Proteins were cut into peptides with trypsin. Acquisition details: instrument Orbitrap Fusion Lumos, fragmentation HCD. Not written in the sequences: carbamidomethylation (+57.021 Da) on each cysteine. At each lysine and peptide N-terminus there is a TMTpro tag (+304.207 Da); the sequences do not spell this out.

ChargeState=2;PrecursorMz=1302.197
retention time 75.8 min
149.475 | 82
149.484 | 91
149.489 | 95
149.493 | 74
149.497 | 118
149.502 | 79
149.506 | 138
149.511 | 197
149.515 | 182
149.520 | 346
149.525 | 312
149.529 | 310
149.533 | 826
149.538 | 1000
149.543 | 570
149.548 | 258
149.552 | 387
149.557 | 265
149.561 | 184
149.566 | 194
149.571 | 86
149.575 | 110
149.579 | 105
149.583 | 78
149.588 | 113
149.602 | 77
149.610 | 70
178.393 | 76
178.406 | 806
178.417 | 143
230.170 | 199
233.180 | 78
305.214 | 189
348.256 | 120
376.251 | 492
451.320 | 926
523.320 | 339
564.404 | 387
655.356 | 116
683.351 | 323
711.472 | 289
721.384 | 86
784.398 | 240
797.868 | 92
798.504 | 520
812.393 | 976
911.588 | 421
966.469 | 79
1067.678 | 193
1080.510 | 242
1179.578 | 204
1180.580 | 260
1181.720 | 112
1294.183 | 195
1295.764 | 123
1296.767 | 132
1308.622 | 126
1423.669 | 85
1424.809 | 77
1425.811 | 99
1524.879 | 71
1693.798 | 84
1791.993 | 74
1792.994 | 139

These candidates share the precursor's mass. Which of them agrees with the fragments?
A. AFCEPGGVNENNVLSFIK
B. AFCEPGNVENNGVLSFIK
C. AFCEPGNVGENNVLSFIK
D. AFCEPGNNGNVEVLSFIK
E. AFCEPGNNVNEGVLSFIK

B, i.e. AFCEPGNVENNGVLSFIK. The number of matched b and y ions is 11 for A, 18 for B, 14 for C, 12 for D and 13 for E.

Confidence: 0.99
Ions assigned: {"305.214": "whole tag", "348.256": "a1", "376.251": "b1", "451.320": "y1", "523.320": "b2", "564.404": "y2", "655.356": "a3", "683.351": "b3", "711.472": "y3", "784.398": "a4", "798.504": "y4", "812.393": "b4", "911.588": "y5", "966.469": "b6", "1067.678": "y7", "1080.510": "b7", "1179.578": "b8", "1180.580": "b8 13C", "1181.720": "y8", "1295.764": "y9", "1296.767": "y9 13C", "1308.622": "b9", "1424.809": "y10", "1425.811": "y10 13C", "1791.993": "y14", "1792.994": "y14 13C"}